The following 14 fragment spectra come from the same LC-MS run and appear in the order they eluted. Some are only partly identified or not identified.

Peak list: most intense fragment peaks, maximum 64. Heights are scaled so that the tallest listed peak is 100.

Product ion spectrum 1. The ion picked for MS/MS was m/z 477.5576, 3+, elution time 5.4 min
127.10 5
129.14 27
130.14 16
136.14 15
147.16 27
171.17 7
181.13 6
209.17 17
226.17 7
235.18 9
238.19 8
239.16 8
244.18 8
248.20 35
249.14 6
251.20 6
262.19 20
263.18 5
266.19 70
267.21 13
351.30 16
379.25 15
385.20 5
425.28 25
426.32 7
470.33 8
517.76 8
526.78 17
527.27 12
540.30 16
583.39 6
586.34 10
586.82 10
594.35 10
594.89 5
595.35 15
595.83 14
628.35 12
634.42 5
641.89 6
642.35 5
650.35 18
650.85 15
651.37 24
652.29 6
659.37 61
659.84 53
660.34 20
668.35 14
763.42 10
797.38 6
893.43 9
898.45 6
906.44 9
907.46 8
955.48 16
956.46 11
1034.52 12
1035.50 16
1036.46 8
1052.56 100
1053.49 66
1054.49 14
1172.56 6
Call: LGAHPGTEQDYDK, 99%
Precursor error: +2.5 ppm | Share of listed intensity explained: 59% | Cleavages seen: 12 of 12 | Residues whose order the peaks leave open: none
Explained peaks:
147.16  y1 +K
262.19  y2 +D
425.28  y3 +Y
540.30  y4 +D
668.35  y5 +Q
797.38  y6 +E
898.45  y7 +T
955.48  y8 +G
1052.56  y9 +P
526.78  y9^2
595.35  y10^2 +H
659.37  y12^2 +GA
171.17  b2 +LG
379.25  b4 +AH
634.42  b7 +PGT
763.42  b8 +E
129.14  y1-H2O
244.18  y2-H2O
651.37  y5-NH3
1034.52  y9-H2O
1035.50  y9-NH3
517.76  y9-H2O^2
1172.56  y10-NH3
586.34  y10-H2O^2
351.30  a4
650.35  y5-H2O or y12-H2O^2
136.14  imm. Y
426.32  y3 iso1
652.29  y5-NH3 iso1
956.46  y8 iso1
1036.46  y9-NH3 iso1
1053.49  y9 iso1

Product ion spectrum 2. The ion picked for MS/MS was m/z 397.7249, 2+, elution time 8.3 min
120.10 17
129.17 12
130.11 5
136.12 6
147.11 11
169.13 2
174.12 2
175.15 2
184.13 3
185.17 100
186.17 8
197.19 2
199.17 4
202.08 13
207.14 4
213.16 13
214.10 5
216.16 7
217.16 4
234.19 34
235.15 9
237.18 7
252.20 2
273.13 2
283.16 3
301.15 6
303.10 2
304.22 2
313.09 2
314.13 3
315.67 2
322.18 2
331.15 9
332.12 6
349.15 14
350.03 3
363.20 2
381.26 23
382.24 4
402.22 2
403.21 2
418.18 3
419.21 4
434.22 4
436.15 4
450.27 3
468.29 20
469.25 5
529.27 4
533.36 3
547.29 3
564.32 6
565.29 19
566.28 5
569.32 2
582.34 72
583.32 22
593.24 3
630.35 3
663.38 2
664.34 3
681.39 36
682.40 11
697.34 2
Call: LVNSFSK, 99%
Precursor error: +2.3 ppm | Share of listed intensity explained: 72% | Cleavages seen: 6 of 6 | Residues whose order the peaks leave open: none
Explained peaks:
147.11  y1 +K
234.19  y2 +S
381.26  y3 +F
468.29  y4 +S
582.34  y5 +N
681.39  y6 +V
213.16  b2 +LV
129.17  y1-H2O
216.16  y2-H2O
450.27  y4-H2O
564.32  y5-H2O
565.29  y5-NH3
663.38  y6-H2O
664.34  y6-NH3
630.35  b6-H2O
185.17  a2
533.36  a5
120.10  imm. F
382.24  y3 iso1
469.25  y4 iso1
566.28  y5-NH3 iso1
583.32  y5 iso1
682.40  y6 iso1

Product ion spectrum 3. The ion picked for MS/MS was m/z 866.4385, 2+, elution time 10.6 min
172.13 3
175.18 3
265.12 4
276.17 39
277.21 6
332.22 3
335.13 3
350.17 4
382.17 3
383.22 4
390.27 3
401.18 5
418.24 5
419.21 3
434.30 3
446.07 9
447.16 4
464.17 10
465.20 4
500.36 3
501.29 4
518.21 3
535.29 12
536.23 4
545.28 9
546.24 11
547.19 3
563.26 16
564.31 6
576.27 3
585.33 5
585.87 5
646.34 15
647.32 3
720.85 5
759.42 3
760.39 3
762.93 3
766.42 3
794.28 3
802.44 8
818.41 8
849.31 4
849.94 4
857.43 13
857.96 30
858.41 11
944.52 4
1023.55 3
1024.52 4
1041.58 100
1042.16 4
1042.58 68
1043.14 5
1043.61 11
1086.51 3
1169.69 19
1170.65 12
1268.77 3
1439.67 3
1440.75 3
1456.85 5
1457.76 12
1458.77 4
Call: EYGNVKPGQLPASDTR, 99%
Precursor error: +2.1 ppm | Share of listed intensity explained: 57% | Cleavages seen: 9 of 15 | Residues whose order the peaks leave open: E1-G3, G8-Q9, P11-D14
Explained peaks:
175.18  y1 +R
276.17  y2 +T
646.34  y6
759.42  y7 +L
944.52  y9 +GQ
1041.58  y10 +P
1169.69  y11 +K
585.33  y11^2
1268.77  y12 +V
350.17  b3 +EYG
464.17  b4 +N
563.26  b5 +V
1086.51  b10
1456.85  b14
1023.55  y10-H2O
1024.52  y10-NH3
332.22  b3-H2O
446.07  b4-H2O
545.28  b5-H2O
546.24  b5-NH3
1439.67  b14-NH3
265.12  a2
535.29  a5
857.43  prec-H2O^2
465.20  b4 iso1
547.19  b5-NH3 iso1
564.31  b5 iso1
647.32  y6 iso1
1170.65  y11 iso1
1440.75  b14-NH3 iso1

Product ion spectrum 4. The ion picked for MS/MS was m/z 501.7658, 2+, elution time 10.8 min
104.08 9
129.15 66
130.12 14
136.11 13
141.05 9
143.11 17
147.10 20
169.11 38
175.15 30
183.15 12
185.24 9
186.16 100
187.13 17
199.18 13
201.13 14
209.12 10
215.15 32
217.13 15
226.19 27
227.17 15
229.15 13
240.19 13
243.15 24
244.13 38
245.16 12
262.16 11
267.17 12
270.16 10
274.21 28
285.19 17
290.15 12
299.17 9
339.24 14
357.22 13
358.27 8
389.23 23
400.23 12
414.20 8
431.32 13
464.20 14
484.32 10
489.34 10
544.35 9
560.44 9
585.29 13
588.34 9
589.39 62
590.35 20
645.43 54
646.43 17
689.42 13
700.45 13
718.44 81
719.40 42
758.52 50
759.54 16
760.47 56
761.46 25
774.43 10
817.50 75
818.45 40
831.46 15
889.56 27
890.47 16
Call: GQVESIVDR, 99%
Precursor error: +2.9 ppm | Share of listed intensity explained: 39% | Cleavages seen: 6 of 8 | Residues whose order the peaks leave open: G1-Q2, S5-I6
Explained peaks:
175.15  y1 +R
290.15  y2 +D
389.23  y3 +V
589.39  y5 +SI
718.44  y6 +E
817.50  y7 +V
186.16  b2 +GQ
285.19  b3 +V
414.20  b4 +E
700.45  y6-H2O
169.11  b2-NH3
267.17  b3-H2O
484.32  y4-H2O or b5-NH3
590.35  y5 iso1
719.40  y6 iso1
818.45  y7 iso1

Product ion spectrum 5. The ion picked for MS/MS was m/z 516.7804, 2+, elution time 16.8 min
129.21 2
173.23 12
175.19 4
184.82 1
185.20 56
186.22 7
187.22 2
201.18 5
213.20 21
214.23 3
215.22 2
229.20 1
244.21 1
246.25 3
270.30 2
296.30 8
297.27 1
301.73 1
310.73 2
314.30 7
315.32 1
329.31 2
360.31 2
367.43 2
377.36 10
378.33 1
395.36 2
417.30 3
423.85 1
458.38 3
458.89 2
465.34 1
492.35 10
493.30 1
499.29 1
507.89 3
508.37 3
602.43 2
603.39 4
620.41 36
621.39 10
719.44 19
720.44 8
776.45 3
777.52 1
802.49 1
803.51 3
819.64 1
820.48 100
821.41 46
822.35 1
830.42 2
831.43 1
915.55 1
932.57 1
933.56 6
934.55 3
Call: VITVQDMAR, 99%
Precursor error: +2.8 ppm | Share of listed intensity explained: 83% | Cleavages seen: 8 of 8 | Residues whose order the peaks leave open: none
Explained peaks:
175.19  y1 +R
246.25  y2 +A
377.36  y3 +M
492.35  y4 +D
620.41  y5 +Q
719.44  y6 +V
820.48  y7 +T
933.56  y8 +I
213.20  b2 +VI
314.30  b3 +T
603.39  y5-NH3
803.51  y7-NH3
458.38  y8-H2O^2
296.30  b3-H2O
395.36  b4-H2O
185.20  a2
507.89  prec-H2O^2
378.33  y3 iso1
493.30  y4 iso1
621.39  y5 iso1
720.44  y6 iso1
821.41  y7 iso1
934.55  y8 iso1

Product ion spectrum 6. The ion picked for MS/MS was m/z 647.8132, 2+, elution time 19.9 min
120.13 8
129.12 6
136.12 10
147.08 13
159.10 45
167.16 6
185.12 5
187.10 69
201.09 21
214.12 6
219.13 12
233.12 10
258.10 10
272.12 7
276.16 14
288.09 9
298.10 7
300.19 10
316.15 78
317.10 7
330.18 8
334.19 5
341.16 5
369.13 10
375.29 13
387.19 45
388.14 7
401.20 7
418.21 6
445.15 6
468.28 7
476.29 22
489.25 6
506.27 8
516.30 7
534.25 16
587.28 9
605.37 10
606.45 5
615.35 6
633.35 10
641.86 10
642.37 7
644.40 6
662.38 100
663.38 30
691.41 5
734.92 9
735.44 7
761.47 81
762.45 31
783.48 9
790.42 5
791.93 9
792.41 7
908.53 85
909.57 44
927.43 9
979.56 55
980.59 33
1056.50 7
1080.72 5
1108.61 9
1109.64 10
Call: DAEAFVGETVEK, 99%
Precursor error: +2.3 ppm | Share of listed intensity explained: 79% | Cleavages seen: 10 of 11 | Residues whose order the peaks leave open: D1-A2
Explained peaks:
147.08  y1 +K
276.16  y2 +E
375.29  y3 +V
476.29  y4 +T
605.37  y5 +E
662.38  y6 +G
761.47  y7 +V
908.53  y8 +F
979.56  y9 +A
1108.61  y10 +E
187.10  b2 +DA
316.15  b3 +E
387.19  b4 +A
534.25  b5 +F
633.35  b6 +V
129.12  y1-H2O
258.10  y2-H2O
587.28  y5-H2O
644.40  y6-H2O
298.10  b3-H2O
369.13  b4-H2O
516.30  b5-H2O
615.35  b6-H2O
159.10  a2
288.09  a3
506.27  a5
120.13  imm. F
388.14  b4 iso1
606.45  y5 iso1
663.38  y6 iso1
762.45  y7 iso1
909.57  y8 iso1
980.59  y9 iso1

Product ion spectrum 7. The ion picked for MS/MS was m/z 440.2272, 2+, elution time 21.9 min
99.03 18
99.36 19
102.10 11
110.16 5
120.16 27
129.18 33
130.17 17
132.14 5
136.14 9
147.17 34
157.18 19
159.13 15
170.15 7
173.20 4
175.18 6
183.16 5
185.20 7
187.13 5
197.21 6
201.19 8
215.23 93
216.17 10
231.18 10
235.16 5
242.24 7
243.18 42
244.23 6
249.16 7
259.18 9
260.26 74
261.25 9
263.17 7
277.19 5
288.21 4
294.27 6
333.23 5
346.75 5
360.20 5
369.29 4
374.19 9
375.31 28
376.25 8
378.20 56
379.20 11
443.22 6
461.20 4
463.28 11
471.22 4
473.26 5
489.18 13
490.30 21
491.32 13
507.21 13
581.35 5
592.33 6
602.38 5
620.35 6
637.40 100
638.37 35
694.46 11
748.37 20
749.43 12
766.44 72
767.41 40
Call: IEFDDLK, 99%
Precursor error: +1.5 ppm | Share of listed intensity explained: 60% | Cleavages seen: 6 of 6 | Residues whose order the peaks leave open: none
Explained peaks:
147.17  y1 +K
260.26  y2 +L
375.31  y3 +D
490.30  y4 +D
637.40  y5 +F
766.44  y6 +E
243.18  b2 +IE
129.18  y1-H2O
242.24  y2-H2O
473.26  y4-NH3
748.37  y6-H2O
602.38  b5-H2O
215.23  a2
592.33  a5
120.16  imm. F
376.25  y3 iso1
638.37  y5 iso1
767.41  y6 iso1

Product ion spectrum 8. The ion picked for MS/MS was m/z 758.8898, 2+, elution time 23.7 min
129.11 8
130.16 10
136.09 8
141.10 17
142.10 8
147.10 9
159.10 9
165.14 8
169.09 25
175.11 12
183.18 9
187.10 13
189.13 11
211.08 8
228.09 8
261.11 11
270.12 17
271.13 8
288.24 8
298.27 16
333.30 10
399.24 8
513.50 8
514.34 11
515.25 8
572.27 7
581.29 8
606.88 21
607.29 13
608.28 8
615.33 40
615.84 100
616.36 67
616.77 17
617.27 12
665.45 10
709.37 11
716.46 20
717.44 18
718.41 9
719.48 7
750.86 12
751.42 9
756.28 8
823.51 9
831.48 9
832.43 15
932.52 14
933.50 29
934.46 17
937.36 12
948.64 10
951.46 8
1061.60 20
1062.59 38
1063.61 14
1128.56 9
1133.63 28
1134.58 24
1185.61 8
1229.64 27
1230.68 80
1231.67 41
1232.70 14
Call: TSVPAETDTPMVLR, 99%
Precursor error: +3.1 ppm | Share of listed intensity explained: 16% | Cleavages seen: 7 of 13 | Residues whose order the peaks leave open: T1-S2, V3-A5, P10-L13
Explained peaks:
175.11  y1 +R
615.33  y5
716.46  y6 +T
831.48  y7 +D
932.52  y8 +T
1061.60  y9 +E
189.13  b2 +TS
270.12  b3-H2O
288.24  b3 or y2
1229.64  y11 or b12

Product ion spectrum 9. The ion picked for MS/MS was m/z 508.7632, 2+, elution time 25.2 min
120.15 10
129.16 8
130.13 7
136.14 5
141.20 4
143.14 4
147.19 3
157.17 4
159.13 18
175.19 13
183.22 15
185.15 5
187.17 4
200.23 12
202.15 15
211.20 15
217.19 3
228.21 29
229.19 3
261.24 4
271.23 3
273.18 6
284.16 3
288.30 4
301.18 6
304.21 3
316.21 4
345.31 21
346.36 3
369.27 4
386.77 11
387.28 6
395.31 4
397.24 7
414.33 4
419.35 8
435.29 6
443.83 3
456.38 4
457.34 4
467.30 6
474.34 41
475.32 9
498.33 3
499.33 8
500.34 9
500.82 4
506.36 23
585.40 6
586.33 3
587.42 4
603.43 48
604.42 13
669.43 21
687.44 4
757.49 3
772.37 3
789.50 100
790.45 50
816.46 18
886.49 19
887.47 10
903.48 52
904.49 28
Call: INWEEGLR, 99%
Precursor error: +3.1 ppm | Share of listed intensity explained: 66% | Cleavages seen: 7 of 7 | Residues whose order the peaks leave open: none
Explained peaks:
175.19  y1 +R
288.30  y2 +L
345.31  y3 +G
474.34  y4 +E
603.43  y5 +E
789.50  y6 +W
395.31  y6^2
903.48  y7 +N
228.21  b2 +IN
414.33  b3 +W
157.17  y1-H2O
271.23  y2-NH3
456.38  y4-H2O
585.40  y5-H2O
772.37  y6-NH3
886.49  y7-NH3
211.20  b2-NH3
397.24  b3-NH3
200.23  a2
159.13  imm. W
475.32  y4 iso1
604.42  y5 iso1
790.45  y6 iso1
887.47  y7-NH3 iso1
904.49  y7 iso1

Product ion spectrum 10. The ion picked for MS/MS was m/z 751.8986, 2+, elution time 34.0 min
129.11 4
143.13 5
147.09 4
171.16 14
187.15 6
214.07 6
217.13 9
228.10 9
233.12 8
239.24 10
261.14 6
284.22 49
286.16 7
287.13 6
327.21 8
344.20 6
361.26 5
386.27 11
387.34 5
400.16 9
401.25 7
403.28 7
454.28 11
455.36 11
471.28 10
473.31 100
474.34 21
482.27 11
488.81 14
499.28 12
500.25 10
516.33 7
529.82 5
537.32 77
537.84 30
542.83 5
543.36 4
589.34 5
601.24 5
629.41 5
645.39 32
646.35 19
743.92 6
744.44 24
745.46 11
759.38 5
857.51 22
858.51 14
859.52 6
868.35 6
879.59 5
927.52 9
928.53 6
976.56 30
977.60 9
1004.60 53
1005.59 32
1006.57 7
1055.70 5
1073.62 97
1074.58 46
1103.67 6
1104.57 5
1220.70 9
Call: GDINVFLVGDPGTAK, 99%
Precursor error: +3.3 ppm | Share of listed intensity explained: 42% | Cleavages seen: 8 of 14 | Residues whose order the peaks leave open: G1-I3, G9-D10, P11-A14
Explained peaks:
147.09  y1 +K
473.31  y5
645.39  y7 +GD
744.44  y8 +V
857.51  y9 +L
1004.60  y10 +F
1103.67  y11 +V
286.16  b3 +GDI
400.16  b4 +N
499.28  b5 +V
646.35  b6 +F
759.38  b7 +L
858.51  b8 +V
129.11  y1-H2O
455.36  y5-H2O
543.36  y11-H2O^2
482.27  b5-NH3
629.41  b6-NH3
471.28  a5
474.34  y5 iso1
745.46  y8 iso1
859.52  b8 iso1
1005.59  y10 iso1
1104.57  y11 iso1

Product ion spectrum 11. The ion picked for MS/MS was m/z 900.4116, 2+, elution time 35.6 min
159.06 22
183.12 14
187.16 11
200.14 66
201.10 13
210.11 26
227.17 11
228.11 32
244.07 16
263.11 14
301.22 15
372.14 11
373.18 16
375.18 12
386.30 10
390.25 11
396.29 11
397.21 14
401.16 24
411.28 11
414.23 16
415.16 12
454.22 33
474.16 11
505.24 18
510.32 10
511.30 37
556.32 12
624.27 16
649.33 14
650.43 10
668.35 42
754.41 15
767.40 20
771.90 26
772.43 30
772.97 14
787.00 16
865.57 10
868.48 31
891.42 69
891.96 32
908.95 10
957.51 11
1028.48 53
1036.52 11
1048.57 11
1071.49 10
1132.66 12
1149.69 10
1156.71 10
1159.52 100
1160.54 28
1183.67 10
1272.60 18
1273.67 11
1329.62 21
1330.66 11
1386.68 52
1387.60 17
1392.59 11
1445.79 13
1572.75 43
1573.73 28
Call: QVWGGIMC[Carbamidomethyl]TVYDQDK, 99%
Precursor error: +3.8 ppm | Share of listed intensity explained: 72% | Cleavages seen: 11 of 14 | Residues whose order the peaks leave open: Q1-V2, Q13-K15
Explained peaks:
390.25  y3 +QDK
505.24  y4 +D
668.35  y5 +Y
767.40  y6 +V
868.48  y7 +T
1028.48  y8 +C[Carbamidomethyl]
1159.52  y9 +M
1272.60  y10 +I
1329.62  y11 +G
1386.68  y12 +G
1572.75  y13 +W
787.00  y13^2
228.11  b2 +QV
414.23  b3 +W
772.43  b7
1132.66  b10 +C[Carbamidomethyl]TV
372.14  y3-H2O
373.18  y3-NH3
210.11  b2-H2O
396.29  b3-H2O
397.21  b3-NH3
454.22  b4-NH3
510.32  b5-H2O
511.30  b5-NH3
624.27  b6-NH3
754.41  b7-H2O
1392.59  b12-H2O
200.14  a2
386.30  a3
891.42  prec-H2O^2
159.06  imm. W
1160.54  y9 iso1
1273.67  y10 iso1
1330.66  y11 iso1
1387.60  y12 iso1
1573.73  y13 iso1

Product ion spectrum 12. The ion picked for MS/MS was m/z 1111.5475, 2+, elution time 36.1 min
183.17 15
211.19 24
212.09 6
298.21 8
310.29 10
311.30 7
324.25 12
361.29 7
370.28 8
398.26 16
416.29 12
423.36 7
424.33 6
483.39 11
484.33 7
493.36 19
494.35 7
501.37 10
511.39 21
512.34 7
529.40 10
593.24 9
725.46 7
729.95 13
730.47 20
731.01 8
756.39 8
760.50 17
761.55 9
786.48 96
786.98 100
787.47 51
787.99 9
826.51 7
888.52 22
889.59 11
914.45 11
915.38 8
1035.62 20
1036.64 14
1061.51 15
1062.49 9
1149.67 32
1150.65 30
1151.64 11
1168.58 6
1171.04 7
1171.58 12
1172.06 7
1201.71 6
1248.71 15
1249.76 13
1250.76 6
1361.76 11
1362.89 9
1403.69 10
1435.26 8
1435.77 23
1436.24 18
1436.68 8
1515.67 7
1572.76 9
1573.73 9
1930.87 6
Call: EITISFENSGPNITEENISK, 60%
Explained peaks:
1201.71  y11
1061.51  b10-NH3
1062.49  b10-NH3 iso1

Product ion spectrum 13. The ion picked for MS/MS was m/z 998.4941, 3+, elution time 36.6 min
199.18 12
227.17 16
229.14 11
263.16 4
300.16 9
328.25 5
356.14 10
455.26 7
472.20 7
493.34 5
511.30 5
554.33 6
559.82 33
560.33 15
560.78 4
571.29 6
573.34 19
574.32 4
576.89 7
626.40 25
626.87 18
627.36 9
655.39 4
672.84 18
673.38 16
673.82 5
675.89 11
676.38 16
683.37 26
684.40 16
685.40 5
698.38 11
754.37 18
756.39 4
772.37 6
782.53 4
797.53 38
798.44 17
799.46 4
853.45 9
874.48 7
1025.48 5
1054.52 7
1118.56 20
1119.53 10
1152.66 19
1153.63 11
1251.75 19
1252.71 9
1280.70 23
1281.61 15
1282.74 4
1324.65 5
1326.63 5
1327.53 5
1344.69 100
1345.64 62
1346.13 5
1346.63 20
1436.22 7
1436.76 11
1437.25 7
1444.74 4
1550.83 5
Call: IIVGDAEVPEEVVEAVPEPM[Oxidation]ATEPAEEK, 90%
Precursor error: +4.3 ppm | Share of listed intensity explained: 57% | Cleavages seen: 12 of 27 | Residues whose order the peaks leave open: V3-E7, P9-E11, E14-A15, P17-E18, A21-E23, P24-K28
Explained peaks:
573.34  y5
874.48  y8 +ATE
511.30  y9^2 +M[Oxidation]
1118.56  y10 +P
559.82  y10^2
1344.69  y12 +PE
672.84  y12^2
227.17  b2 +II
698.38  b7
797.53  b8 +V
1152.66  b11 +PEE
576.89  b11^2
1251.75  b12 +V
626.40  b12^2
675.89  b13^2 +V
1550.83  b15 +EA
1326.63  y12-H2O
199.18  a2
574.32  y5 iso1
798.44  b8 iso1
1119.53  y10 iso1
1153.63  b11 iso1
1252.71  b12 iso1
1345.64  y12 iso1

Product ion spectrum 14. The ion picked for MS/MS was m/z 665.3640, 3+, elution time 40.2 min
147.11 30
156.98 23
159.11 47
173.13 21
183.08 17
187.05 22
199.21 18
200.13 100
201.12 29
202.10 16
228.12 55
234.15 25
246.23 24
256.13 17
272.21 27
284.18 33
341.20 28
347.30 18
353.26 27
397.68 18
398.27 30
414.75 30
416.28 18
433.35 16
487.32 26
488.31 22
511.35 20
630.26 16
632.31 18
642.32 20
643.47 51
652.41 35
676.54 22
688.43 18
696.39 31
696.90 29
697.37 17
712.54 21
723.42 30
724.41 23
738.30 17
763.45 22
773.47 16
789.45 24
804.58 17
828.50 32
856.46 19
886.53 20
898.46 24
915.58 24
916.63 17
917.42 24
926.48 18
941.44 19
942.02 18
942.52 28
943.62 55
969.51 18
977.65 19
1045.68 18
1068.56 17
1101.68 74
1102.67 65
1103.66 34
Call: SVPWPTGLAAAGNEGVAGIVK, 90%
Precursor error: +3.5 ppm | Share of listed intensity explained: 30% | Cleavages seen: 9 of 20 | Residues whose order the peaks leave open: S1-V2, W4-A11, N13-E14, G15-V16, G18-I19
Explained peaks:
147.11  y1 +K
246.23  y2 +V
416.28  y4 +GI
487.32  y5 +A
643.47  y7 +GV
886.53  y9 +NE
943.62  y10 +G
856.46  y18^2
187.05  b2 +SV
284.18  b3 +P
676.54  b14^2
228.12  y2-H2O
398.27  y4-H2O
926.48  y10-NH3
1068.56  y12-NH3
915.58  b20-H2O^2
256.13  a3
159.11  imm. W

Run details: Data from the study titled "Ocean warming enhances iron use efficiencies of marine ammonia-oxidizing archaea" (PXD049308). The sample was prepared from Nitrosopumilus maritimus SCM1. Sample details: strain: SCM1; material: whole cells; medium: trace metal clean medium with 1 mM ammonia. Protein digestion was performed with trypsin. The mass spectrometer was Orbitrap Fusion. Expect fragment mass errors of up to 0.5 m/z.